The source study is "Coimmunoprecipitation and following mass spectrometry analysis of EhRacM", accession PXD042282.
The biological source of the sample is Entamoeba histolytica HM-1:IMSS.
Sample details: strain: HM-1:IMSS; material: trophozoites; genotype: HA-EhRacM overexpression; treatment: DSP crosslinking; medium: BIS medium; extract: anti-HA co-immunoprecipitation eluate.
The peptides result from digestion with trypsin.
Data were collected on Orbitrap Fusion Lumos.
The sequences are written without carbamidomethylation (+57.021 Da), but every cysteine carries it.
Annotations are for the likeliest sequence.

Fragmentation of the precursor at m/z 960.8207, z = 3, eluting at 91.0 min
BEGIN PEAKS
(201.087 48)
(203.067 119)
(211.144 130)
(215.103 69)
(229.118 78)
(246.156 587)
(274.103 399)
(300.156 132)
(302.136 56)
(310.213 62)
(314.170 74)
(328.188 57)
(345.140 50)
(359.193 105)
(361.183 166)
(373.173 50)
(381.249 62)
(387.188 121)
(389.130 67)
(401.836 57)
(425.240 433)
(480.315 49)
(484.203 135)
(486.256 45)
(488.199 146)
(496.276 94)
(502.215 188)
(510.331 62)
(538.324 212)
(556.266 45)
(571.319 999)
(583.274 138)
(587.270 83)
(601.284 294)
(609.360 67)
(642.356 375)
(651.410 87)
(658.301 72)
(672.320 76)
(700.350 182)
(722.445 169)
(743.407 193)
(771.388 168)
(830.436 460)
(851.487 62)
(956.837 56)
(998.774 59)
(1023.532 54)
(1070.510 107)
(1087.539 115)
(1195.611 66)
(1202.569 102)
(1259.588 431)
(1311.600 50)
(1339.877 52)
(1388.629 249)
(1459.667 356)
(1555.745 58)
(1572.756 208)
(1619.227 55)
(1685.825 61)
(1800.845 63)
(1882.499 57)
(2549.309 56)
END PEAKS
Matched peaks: 246.156 y2, 361.183 y3, 571.319 y5, 642.356 y6, 743.407 y7, 830.436 y8, 1087.539 y10, 1202.569 y11, 1259.588 y12, 1388.629 y13, 1459.667 y14, 1572.756 y15, 1685.825 y16, 203.067 b2, 274.103 b3, 387.188 b4, 502.215 b5, 601.284 b6, 700.350 b7, 771.388 b8, 1195.611 b12, 1070.510 y10-NH3, 484.203 b5-H2O, 583.274 b6-H2O, 359.193 a4, 201.087 int AE, 211.144 int PL, 215.103 int DV, 229.118 int ID, 300.156 int DAI, 310.213 int PLV, 314.170 int DVV, 328.188 int IDV, 345.140 int QES, 381.249 int VAPL, 425.240 int PLVD, 538.324 int PLVDI, 651.410 int PLVDII
Proposed peptide: SDAIDVVAPLVDIIAEGDQESTAPIDAR
Conf.: 99%
Mods: none
Formula: C123H202N32O47
Monoisotopic mass: 2879.4400 Da
Precursor mass error: +0.1 ppm
Intensity explained: 82%
Backbone bonds with an ion: 20 of 27
From protein: PPi-type phosphoenolpyruvate carboxykinase 1 (PEPCK1, C4LY96)
Residues: 39-66
Protein's organism: Entamoeba histolytica
Observed mass: 2879.440 Da
Residues the ladder does not order: S1-D2, P9-D12, Q19-E20, P24-I25, A27-R28